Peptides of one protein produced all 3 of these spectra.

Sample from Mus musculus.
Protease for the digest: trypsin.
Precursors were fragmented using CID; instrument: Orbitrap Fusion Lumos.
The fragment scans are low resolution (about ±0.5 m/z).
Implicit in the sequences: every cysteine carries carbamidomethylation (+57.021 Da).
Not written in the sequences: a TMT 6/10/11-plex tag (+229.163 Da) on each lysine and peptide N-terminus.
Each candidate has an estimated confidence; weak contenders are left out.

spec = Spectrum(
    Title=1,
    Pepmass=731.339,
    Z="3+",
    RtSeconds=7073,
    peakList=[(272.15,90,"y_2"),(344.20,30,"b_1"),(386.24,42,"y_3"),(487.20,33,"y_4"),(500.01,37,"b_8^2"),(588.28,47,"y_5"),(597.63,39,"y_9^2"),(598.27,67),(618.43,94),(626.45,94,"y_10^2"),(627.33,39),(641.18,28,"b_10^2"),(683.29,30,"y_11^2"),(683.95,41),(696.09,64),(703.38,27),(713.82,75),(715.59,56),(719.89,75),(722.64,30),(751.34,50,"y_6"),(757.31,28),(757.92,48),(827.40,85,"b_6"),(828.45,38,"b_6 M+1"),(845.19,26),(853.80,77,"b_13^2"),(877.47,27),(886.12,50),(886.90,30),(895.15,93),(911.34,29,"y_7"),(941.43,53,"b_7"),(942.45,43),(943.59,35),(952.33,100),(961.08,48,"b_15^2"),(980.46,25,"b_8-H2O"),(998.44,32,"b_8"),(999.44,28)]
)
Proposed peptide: NPDGDVNGPWCYTTNPR
Confidence: 99%

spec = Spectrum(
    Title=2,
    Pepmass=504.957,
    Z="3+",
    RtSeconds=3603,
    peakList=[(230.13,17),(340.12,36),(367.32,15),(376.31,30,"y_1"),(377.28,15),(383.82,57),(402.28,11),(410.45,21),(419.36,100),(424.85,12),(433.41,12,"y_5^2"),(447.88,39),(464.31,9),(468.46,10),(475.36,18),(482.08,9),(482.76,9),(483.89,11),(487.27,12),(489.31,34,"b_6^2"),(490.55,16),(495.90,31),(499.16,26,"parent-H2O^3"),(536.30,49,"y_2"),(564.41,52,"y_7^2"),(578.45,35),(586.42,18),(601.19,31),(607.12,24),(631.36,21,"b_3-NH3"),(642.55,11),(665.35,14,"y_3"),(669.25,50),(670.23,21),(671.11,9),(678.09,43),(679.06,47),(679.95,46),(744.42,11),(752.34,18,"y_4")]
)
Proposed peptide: RVYLSECK
Confidence: 99%

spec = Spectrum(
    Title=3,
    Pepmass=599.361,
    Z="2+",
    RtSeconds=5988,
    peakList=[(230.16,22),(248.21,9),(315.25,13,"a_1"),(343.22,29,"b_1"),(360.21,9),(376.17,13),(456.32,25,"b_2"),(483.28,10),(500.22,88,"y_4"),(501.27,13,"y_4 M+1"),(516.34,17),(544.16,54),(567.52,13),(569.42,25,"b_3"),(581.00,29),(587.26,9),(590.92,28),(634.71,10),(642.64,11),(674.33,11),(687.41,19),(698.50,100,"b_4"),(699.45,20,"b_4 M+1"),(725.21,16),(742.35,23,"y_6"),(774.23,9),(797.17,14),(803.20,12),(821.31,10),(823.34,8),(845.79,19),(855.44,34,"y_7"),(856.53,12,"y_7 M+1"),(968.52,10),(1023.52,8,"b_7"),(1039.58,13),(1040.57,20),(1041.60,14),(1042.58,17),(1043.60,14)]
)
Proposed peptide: LILEPNNR
Confidence: 98%

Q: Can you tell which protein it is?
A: Plasminogen (Plg, P20918).

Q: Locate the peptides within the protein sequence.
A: RVYLSECK (97-104), NPDGDVNGPWCYTTNPR (533-549), LILEPNNR (659-666).

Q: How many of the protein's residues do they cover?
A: They cover 33 of 812 residues (4%).